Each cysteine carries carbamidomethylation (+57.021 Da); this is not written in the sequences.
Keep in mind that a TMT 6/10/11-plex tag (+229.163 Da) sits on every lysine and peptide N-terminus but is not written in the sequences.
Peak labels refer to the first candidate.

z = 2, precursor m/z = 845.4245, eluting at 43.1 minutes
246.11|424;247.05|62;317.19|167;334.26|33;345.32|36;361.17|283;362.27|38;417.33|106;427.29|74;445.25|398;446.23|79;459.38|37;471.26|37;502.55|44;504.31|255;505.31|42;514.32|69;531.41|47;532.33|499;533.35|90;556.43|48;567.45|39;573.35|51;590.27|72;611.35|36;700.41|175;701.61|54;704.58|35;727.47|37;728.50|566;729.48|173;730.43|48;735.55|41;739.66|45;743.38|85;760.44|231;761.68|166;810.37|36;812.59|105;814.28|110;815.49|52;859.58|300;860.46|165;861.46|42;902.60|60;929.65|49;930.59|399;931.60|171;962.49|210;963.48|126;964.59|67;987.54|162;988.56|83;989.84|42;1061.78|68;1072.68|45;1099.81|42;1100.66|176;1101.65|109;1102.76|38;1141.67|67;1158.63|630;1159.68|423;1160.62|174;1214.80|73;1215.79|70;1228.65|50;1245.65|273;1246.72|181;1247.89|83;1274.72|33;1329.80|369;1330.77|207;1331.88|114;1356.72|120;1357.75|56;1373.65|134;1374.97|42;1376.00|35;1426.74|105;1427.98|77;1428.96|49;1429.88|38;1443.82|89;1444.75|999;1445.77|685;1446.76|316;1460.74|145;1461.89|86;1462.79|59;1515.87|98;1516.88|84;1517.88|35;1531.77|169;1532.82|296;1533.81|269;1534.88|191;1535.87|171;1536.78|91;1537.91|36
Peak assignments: 246.11 = y2 | 361.17 = y3 | 590.27 = y5 | 760.44 = y7 | 962.49 = y9 | 531.41 = y10²⁺ | 1158.63 = y11 | 1245.65 = y12 | 1373.65 = y13 | 317.19 = b1 | 445.25 = b2 | 532.33 = b3 | 728.50 = b5 | 859.58 = b6 | 930.59 = b7 | 987.54 = b8 | 1100.66 = b9 | 1214.80 = b10 | 1329.80 = b11 | 1444.75 = b12 | 1515.87 = b13 | 573.35 = y5-NH3 | 743.38 = y7-NH3 | 1141.67 = y11-NH3 | 1228.65 = y12-NH3 | 1356.72 = y13-NH3 | 427.29 = b2-H2O | 514.32 = b3-H2O | 611.35 = b4-H2O | 1426.74 = b12-H2O | 417.33 = a2 | 504.31 = a3 | 700.41 = a5 | 902.60 = a7 | 1072.68 = a9 | 362.27 = y3 M+1 | 446.23 = b2 M+1 | 533.35 = b3 M+1 | 729.48 = b5 M+1 | 860.46 = b6 M+1 | 931.60 = b7 M+1 | 963.48 = y9 M+1 | 988.56 = b8 M+1 | 1101.65 = b9 M+1 | 1159.68 = y11 M+1 | 1215.79 = b10 M+1 | 1246.72 = y12 M+1 | 1330.77 = b11 M+1 | 1357.75 = y13-NH3 M+1 | 1445.77 = b12 M+1 | 1516.88 = b13 M+1
Assignment: SQSPVMAGINDDAR
Chance of being right: 99%
Modified residues: only the fixed ones
Elemental formula: C66[13C]4H117N20[15N]O25S
Mass error: -0.6 ppm
Intensity explained: 72%
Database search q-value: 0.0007
Measured neutral mass: 1688.834 Da

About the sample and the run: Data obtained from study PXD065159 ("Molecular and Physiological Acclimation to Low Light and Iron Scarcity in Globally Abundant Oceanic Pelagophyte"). Sampled organism(s): Pelagomonas calceolata. The study examines how the marine pelagophyte Pelagomonas calceolata acclimates to combined iron and light limitation. Cultures grown at high or low light and iron replete, deplete, or iron-resupplied were sampled at day and night for TMT-labelled proteomics, pooled into five TMT 10-plex sets with internal reference channels and fractionated by high-pH chromatography. Conditions of this sample: strain: CCMP1756; material: cells; medium: Aquil synthetic seawater; mixed conditions: iron replete, deplete and resupply at high and low light, day and night, plus pooled reference; fraction: 3. The sample was digested using trypsin. Mass spectrometer: LTQ Orbitrap Velos. Fragmentation method: CID. The fragment scans are low resolution (about ±0.5 m/z).